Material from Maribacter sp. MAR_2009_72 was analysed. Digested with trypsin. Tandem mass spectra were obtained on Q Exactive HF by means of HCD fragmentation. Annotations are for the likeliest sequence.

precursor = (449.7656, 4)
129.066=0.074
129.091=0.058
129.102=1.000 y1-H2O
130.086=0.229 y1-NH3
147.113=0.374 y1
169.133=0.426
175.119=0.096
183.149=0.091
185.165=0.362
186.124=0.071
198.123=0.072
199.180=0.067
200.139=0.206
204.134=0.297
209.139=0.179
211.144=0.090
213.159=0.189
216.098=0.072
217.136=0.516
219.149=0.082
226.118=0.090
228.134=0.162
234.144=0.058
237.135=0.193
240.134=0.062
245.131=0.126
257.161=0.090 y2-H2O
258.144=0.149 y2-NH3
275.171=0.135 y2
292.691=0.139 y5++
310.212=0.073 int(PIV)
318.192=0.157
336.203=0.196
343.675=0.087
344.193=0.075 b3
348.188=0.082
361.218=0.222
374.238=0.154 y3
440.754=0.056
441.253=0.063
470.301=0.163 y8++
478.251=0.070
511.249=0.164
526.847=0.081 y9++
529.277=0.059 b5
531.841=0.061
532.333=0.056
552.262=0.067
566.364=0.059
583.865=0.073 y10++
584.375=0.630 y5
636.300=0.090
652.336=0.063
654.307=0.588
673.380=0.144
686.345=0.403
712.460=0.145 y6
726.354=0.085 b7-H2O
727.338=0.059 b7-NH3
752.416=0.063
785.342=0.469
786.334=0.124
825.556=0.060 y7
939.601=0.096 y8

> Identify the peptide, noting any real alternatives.
- KTNQGTNINLKPIVQK (prob. 0.99)